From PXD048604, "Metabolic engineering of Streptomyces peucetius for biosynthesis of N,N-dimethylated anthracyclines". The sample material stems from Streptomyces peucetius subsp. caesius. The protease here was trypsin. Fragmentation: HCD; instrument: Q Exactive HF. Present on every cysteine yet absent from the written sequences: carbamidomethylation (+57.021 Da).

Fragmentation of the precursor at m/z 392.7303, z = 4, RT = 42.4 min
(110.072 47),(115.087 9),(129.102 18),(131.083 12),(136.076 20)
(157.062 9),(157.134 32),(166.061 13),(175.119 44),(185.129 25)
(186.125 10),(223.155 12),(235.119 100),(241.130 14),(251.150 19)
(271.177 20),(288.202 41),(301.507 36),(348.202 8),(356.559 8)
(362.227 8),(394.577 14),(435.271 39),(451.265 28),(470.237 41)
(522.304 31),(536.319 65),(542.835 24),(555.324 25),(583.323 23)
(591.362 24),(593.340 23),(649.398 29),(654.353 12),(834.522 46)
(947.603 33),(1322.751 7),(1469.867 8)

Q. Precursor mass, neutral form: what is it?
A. The m/z less the proton mass (1.00728), all multiplied by 4, is 1566.892 Da.

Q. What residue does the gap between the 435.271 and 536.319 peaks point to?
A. For a gap of 101.048, the match is threonine (T), with residue mass 101.048.

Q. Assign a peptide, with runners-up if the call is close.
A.
1. IASDPHLGKLTFIR - 99%

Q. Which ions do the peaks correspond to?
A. y1 = 175.119, y2 = 288.202, y3 = 435.271, y4 = 536.319, y5 = 649.398, y7 = 834.522, y8 = 947.603, y9^2+ = 542.835, y9^3+ = 362.227, y10^2+ = 591.362, y10^3+ = 394.577, b2 = 185.129, y2-17 = 271.177, a2 = 157.134, internal GK = 186.125, internal HL-28 = 223.155, internal PH = 235.119, internal HL = 251.150, internal PHL = 348.202, immonium H = 110.072

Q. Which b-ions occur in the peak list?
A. b2.

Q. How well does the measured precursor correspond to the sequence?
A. The calculated m/z comes out at 392.7293, for an error of +2.5 ppm.

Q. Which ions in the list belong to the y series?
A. y1, y2, y3, y4, y5, y7, y8, y9 and y10.

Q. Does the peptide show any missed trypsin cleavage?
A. 1 (after K9).